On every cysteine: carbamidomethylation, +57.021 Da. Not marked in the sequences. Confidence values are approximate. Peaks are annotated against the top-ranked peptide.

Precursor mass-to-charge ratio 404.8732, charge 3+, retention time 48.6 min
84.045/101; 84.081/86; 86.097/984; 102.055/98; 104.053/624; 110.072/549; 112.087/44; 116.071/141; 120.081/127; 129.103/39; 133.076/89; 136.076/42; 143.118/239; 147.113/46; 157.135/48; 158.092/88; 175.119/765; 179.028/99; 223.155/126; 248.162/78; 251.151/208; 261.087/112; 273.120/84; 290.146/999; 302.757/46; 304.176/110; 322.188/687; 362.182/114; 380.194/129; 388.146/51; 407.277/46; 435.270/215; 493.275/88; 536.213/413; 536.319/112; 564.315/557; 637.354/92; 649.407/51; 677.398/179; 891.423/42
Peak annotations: [(175.119, "y1"), (322.188, "y2"), (435.270, "y3"), (564.315, "y4"), (891.423, "b7"), (158.092, "y1-NH3"), (304.176, "y2-H2O"), (84.045, "immonium E-H2O"), (86.097, "immonium L/I"), (102.055, "immonium E"), (112.087, "immonium R-NH3"), (120.081, "immonium F"), (136.076, "immonium Y")]
ID: YVDRDELFR (good, 95%)
Modified residues: none
Calculated monoisotopic mass: 1211.5935 Da
Share of listed intensity explained: 44%
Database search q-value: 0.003
Stretches of unproven order: Y1-D5

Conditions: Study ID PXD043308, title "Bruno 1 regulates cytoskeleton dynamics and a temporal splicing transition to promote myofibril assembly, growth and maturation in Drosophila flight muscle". The origin of the sample is Drosophila melanogaster. Digestion was done with trypsin. Instrument: Q Exactive HF; fragmentation: HCD.